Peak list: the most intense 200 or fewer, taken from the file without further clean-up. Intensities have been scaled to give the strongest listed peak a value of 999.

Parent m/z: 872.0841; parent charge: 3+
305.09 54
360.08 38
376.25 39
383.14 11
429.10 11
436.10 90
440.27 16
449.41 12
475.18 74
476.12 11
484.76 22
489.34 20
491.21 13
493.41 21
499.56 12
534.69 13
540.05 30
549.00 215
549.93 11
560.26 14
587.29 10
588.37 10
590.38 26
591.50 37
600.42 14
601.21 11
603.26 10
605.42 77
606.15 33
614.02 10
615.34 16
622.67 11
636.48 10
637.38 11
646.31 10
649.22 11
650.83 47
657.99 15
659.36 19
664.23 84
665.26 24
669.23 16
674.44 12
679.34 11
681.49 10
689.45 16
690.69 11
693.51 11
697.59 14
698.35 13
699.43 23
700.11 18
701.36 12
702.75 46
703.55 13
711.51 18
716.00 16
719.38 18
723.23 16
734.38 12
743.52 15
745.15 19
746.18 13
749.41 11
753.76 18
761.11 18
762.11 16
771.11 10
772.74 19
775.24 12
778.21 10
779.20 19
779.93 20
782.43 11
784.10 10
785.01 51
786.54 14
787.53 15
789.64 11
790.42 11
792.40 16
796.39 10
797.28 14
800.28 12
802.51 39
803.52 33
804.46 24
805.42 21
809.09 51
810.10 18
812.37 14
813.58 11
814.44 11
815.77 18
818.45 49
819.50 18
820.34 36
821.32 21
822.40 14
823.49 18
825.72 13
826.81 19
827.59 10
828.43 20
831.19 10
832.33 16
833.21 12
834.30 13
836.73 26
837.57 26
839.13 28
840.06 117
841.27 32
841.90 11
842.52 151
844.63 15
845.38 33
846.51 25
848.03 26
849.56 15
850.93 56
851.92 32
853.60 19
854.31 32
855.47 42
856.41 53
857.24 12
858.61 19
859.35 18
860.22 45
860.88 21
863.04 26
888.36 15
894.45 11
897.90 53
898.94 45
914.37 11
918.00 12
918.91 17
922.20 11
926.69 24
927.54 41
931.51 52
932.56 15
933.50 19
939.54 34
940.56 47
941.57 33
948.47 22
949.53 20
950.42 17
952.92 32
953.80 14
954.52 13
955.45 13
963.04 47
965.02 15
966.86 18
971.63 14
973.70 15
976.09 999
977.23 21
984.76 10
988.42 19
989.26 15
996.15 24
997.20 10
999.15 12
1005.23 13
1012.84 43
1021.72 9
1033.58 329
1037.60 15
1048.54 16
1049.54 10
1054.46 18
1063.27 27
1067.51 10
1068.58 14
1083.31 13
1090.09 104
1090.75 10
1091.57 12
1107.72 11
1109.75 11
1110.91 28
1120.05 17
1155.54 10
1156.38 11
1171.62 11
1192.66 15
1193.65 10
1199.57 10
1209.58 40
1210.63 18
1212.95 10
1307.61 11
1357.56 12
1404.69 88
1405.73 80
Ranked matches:
#1 (ac)-M(ox)DMLDPGLDPAASATAAAAASHDK(tmt) - 85%
#2 (ac)-MDM(ox)LDPGLDPAASATAAAAASHDK(tmt) - 5%
Positional isomers that this scan does not fully resolve.
Modifications: acetylation on the N-terminus, oxidation on M1 and a TMT 6/10/11-plex tag on K24
Chemical formula: C106[13C]4H177N28[15N]O40S2
Calculated mass: 2613.2254 Da
Error: +2.0 ppm
Cleavages seen: 9 of 23
Taxon: Homo sapiens
Residues whose order the peaks leave open: M1-D2, P10-D23
Matched peaks, assuming the first: 305.09 b(2); 376.25 y(1); 436.10 b(3); 549.00 b(4); 549.93 b(4) M+1; 664.23 b(5); 785.01 y(15)^2+; 818.45 b(7); 819.50 b(7) M+1; 842.52 y(16)^2+; 927.54 y(18)^2+; 931.51 b(8); 932.56 b(8) M+1; 976.09 y(19)^2+; 1033.58 y(20)^2+; 1090.09 y(21)^2+

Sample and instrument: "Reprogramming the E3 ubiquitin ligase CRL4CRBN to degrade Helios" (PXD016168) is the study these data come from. The biological material was derived from Homo sapiens. Sample details: run type: fraction series; strain: Jurkat; material: cells; health: T-cell acute lymphoblastic leukemia cell line; time: 4 hours; tmt channels: vehicle (DMSO) x3, ALV1 1 µM, ALV2 1 µM; fraction: 5. Protease for the digest: trypsin. Spectra from Orbitrap Fusion Lumos, fragmentation method CID. The fragment scans are low resolution (about ±0.5 m/z).